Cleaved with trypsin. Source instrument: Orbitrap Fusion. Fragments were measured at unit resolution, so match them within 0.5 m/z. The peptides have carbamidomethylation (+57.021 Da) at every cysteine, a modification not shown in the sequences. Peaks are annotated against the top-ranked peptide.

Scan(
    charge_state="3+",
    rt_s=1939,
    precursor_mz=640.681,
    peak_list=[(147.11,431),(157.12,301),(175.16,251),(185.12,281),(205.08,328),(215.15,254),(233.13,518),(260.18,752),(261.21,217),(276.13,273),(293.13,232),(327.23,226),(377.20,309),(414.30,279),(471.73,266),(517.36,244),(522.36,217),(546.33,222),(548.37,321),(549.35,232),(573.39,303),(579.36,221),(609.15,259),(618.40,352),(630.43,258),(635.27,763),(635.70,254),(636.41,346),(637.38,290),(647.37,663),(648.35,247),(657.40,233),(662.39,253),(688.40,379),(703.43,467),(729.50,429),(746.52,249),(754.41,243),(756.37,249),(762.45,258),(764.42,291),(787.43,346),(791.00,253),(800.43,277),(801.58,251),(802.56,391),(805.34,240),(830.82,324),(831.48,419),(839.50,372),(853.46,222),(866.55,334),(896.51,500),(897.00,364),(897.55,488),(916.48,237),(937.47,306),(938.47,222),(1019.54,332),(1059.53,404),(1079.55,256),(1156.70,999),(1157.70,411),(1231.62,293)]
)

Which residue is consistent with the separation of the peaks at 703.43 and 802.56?
The gap equals 99.13 and corresponds to valine (V), which has a residue mass of 99.07.

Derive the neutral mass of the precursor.
It is 1919.021 Da, since (m/z − 1.00728) × 3 gives that value.

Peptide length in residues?
17 residues long.

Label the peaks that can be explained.
y1	147.11
y2	260.18
y6	703.43
y7	802.56
y10	1059.53
y11	1156.70
y15++	839.50
y16++	896.51
b6	764.42
b11++	609.15
b15++	830.82
a2	215.15
y11 iso1	1157.70

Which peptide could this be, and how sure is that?
KNFDMKPSGIVSQLDLK
ID confidence: 99%

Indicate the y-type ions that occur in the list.
y1, y2, y6, y7, y10, y11, y15 and y16.

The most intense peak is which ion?
The peak at m/z 1156.70 is y11: the last 11 residues (PSGIVSQLDLK), charge 1+.

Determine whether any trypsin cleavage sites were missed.
Missed cleavage count: 1; located after K1.

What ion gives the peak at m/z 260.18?
It is y2 at m/z 260.18: the last 2 residues (LK), charge 1+.